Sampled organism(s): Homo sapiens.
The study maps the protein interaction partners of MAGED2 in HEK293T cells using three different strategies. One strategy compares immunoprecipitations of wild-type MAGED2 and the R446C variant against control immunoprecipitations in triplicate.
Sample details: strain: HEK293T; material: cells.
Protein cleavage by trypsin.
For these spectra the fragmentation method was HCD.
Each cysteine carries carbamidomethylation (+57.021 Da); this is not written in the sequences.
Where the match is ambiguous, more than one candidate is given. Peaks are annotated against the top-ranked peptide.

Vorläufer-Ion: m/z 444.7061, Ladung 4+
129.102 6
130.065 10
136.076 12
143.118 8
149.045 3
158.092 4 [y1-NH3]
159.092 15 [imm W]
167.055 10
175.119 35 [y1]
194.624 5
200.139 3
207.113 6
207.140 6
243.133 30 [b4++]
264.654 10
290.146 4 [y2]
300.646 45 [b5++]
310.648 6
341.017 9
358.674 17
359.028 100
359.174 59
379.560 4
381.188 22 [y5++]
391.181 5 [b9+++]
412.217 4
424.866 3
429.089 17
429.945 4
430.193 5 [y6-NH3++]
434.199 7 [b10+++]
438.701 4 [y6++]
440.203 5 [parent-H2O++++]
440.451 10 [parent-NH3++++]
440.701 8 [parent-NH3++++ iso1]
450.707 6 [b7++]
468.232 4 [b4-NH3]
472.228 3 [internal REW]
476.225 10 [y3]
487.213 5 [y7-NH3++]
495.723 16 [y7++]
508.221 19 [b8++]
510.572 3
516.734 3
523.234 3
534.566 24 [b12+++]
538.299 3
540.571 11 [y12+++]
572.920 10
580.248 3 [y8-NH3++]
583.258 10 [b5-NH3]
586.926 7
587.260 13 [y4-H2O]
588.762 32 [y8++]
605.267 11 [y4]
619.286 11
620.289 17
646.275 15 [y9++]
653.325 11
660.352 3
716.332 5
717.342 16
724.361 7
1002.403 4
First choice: RRGDDWNDREWDR
Chance of being right: 99%
Close rivals: none found
Modifications: none; Chemical formula: C73H106N28O25; Theoretical neutral mass: 1774.7884 Da; Precursor error: +3.9 ppm; Explained intensity: 48%; Neutral mass: 1774.795 Da